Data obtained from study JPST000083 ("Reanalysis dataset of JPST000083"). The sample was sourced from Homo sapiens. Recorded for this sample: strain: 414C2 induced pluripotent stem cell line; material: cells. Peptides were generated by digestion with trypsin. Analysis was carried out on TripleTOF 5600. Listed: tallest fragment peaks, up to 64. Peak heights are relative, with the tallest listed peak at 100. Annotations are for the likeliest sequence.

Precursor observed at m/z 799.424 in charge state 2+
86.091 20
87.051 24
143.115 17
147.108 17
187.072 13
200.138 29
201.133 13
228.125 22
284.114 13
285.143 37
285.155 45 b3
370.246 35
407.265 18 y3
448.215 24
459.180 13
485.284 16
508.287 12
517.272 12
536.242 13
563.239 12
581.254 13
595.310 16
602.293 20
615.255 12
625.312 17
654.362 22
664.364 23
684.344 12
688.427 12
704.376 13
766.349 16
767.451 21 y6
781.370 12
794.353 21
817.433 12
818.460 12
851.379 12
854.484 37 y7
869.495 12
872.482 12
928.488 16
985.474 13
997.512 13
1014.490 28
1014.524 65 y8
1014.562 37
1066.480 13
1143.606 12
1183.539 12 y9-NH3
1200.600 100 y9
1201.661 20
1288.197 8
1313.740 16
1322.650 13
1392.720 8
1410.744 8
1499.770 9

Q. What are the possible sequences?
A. VANIWC(cam)SFNVFLK [0.99]

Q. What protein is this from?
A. Dolichyl pyrophosphate Man9GlcNAc2 alpha-1,3-glucosyltransferase (ALG6, Q9Y672), residues 275 to 287.

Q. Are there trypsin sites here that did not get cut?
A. The peptide contains none.